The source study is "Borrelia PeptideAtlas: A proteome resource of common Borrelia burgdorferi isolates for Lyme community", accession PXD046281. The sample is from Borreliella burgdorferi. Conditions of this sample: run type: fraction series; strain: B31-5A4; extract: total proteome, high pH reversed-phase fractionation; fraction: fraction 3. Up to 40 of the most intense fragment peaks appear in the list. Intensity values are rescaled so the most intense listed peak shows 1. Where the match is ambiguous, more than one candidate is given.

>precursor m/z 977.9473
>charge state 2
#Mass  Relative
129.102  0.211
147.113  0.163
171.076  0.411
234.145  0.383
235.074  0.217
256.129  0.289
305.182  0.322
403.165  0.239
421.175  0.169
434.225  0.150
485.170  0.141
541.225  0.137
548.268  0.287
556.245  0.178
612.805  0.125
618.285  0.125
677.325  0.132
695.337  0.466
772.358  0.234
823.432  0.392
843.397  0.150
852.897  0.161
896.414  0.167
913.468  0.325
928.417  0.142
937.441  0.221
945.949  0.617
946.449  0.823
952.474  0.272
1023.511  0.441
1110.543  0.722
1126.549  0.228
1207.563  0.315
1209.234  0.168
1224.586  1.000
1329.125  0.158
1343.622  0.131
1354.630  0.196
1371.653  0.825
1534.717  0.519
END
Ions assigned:
y1 147.113
y2 234.145
y3 305.182
y4 434.225
y5 548.268
y6 695.337
y7 823.432
y8 952.474
y9 1023.511
y10 1110.543
y11 1224.586
y12 1371.653
y13 1534.717
y16^2 928.417
b4 421.175
y1-H2O 129.102
y6-H2O 677.325
y11-NH3 1207.563
y12-NH3 1354.630
y16-CH4SO^2 896.414
b3-H2O 256.129
b4-H2O 403.165
b12-CH4SO 1343.622
precursor-CH4SO^2 945.949
int(SM(+15.99)) 235.074
int(SSM(+15.99)Y) 485.170
precursor-CH4SO^2 M+1 946.449
Rank 1: VSSM(+15.99)YFNSAEKFNEASK
Conf.: 0.99
Lower-ranked matches: none in contention
Matched intensity: 79%
Backbone bonds with an ion: 14 of 16
Neutral mass: 1953.880 Da